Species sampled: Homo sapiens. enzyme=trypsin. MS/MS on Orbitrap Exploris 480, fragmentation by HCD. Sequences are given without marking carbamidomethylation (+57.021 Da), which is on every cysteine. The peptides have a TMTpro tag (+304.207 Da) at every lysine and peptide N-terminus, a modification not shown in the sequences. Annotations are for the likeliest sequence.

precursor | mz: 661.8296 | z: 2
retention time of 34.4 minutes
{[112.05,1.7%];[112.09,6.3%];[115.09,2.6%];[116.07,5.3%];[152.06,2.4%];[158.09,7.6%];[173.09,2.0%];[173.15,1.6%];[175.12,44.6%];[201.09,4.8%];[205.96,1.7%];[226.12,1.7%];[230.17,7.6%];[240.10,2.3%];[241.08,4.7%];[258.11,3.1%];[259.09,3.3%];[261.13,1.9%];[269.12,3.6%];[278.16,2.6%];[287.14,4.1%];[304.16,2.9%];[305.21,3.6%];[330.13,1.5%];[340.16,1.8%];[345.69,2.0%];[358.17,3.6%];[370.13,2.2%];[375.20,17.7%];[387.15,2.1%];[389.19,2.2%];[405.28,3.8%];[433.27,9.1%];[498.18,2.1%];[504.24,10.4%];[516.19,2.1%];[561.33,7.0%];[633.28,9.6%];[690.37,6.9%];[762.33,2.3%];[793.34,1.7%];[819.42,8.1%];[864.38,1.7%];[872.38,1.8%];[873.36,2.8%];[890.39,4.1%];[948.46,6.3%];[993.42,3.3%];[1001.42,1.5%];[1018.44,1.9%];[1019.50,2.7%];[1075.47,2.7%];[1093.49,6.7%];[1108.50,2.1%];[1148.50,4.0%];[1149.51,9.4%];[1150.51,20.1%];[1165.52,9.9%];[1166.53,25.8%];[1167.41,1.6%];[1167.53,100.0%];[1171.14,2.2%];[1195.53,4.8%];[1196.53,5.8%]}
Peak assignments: y1+ +R = 175.12, y2+ +E = 304.16, y3+ +A = 375.20, y4+ +E = 504.24, y5+ +E = 633.28, y6+ +E = 762.33, y7+ +Q = 890.39, b1+ +Q = 433.27, b2+ +Q = 561.33, b3+ +E = 690.37, b4+ +E = 819.42, b5+ +E = 948.46, b6+ +A = 1019.50, y1-NH3+ = 158.09, y2-NH3+ = 287.14, y3-NH3+ = 358.17, y7-H2O+ = 872.38, y7-NH3+ = 873.36, a1+ = 405.28, int. EEA = 330.13, int. QEE = 387.15, int. QEEE = 516.19, Imm-R-NH3 = 112.09, tag ion = 305.21
Assignment: QQEEEAER (99%)
Molecular formula: C47[13C]7H88N14[15N]2O22 | Calculated monoisotopic mass: 1321.6435 Da | Explained intensity: 39% | Backbone bonds with an ion: 7 of 7 | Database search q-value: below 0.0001 | Species: Homo sapiens | Residues the ladder does not order: none